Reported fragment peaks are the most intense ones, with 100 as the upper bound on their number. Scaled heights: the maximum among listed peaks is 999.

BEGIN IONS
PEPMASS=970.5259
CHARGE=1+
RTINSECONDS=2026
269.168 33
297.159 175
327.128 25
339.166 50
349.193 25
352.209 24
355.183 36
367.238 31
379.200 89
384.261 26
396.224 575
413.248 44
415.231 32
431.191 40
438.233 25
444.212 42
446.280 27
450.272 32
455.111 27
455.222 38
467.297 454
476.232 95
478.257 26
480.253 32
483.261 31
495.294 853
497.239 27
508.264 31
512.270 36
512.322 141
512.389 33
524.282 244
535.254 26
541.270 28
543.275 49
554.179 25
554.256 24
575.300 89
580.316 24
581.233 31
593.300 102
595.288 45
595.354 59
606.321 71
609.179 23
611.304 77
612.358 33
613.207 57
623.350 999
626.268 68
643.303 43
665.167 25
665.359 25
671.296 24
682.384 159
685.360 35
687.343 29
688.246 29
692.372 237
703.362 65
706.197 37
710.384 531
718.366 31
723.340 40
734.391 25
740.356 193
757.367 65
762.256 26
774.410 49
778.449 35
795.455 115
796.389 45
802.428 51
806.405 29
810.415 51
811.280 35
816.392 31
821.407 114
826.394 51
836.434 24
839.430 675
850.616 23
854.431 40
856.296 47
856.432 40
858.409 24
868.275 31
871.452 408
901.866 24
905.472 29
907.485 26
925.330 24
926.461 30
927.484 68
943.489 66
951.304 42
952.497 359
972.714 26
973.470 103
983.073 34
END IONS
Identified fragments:
* 297.159 = internal-PAQ
* 379.200 = b4-NH3
* 396.224 = b4
* 444.212 = internal-VQSE
* 467.297 = a5
* 476.232 = y4
* 495.294 = b5
* 524.282 = internal-PAQVQ
* 575.300 = y5
* 595.354 = a6
* 606.321 = b6-NH3
* 623.350 = b6
* 682.384 = a7
* 685.360 = y6-H2O
* 692.372 = b7-H2O
* 703.362 = y6
* 710.384 = b7
* 757.367 = y7-NH3
* 774.410 = y7
* 821.407 = b8-H2O
* 839.430 = b8
* 854.431 = y8-NH3
* 871.452 = y8
* 952.497 = prec-H2O
Proposed sequence: VPAQVQSEI (confident, 99%)
Theoretical neutral mass: 969.5131 Da
Intensity explained: 68%
Backbone bonds with an ion: 8 of 8
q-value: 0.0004
From protein: E3 ubiquitin-protein ligase RNF34 (RNF34, Q969K3)
Position in protein: 208-216
Organism: Homo sapiens
Precursor neutral mass: 969.519 Da
Order not shown by the fragments: none

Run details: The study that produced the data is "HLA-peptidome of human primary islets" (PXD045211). Origin (species): Homo sapiens. Conditions of this sample: material: pancreatic islets; clinical group: non-diabetic donor; treatment: none (untreated); extract: HLA class I-bound peptides (W6/32 immunoprecipitation). Enzyme field: none; sample not digested. Run on timsTOF SCP.